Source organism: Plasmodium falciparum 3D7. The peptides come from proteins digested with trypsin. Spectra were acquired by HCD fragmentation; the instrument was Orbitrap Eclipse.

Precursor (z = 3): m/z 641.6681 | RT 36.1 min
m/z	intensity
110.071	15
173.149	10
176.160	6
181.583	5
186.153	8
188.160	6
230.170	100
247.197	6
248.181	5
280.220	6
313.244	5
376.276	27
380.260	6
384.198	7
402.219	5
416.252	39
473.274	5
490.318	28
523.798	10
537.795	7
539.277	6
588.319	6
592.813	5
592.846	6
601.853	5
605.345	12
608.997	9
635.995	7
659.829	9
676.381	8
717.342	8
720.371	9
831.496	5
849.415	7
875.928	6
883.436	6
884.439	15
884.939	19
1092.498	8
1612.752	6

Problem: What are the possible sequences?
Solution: (tmt)-K(tmt)EDNEEDDNK(tmt) - 0.99

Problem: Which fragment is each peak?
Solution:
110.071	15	?
173.149	10	?
176.160	6	?
181.583	5	?
186.153	8	?
188.160	6	?
230.170	100	cleaved tag
247.197	6	?
248.181	5	?
280.220	6	?
313.244	5	?
376.276	27	y1
380.260	6	?
384.198	7	?
402.219	5	?
416.252	39	b3^2
473.274	5	b4^2
490.318	28	y2
523.798	10	?
537.795	7	b5^2
539.277	6	?
588.319	6	y3-NH3
592.813	5	?
592.846	6	?
601.853	5	?
605.345	12	y3
608.997	9	?
635.995	7	parent-NH3^3
659.829	9	b7^2
676.381	8	?
717.342	8	b8^2
720.371	9	y4
831.496	5	b3
849.415	7	y5
875.928	6	?
883.436	6	?
884.439	15	?
884.939	19	?
1092.498	8	y7
1612.752	6	?

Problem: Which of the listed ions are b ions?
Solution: b3, b4, b5, b7 and b8.

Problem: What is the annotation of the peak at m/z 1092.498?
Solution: You are looking at y7 at m/z 1092.498, which corresponds to the last 7 residues (NEEDDNK), charge 1+.

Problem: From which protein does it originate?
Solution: Heat shock protein 90 (PF3D7_0708400, Q8IC05), residues 262 to 271.

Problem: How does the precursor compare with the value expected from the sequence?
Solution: The mass error is -0.7 ppm, as the calculated m/z is 641.6685.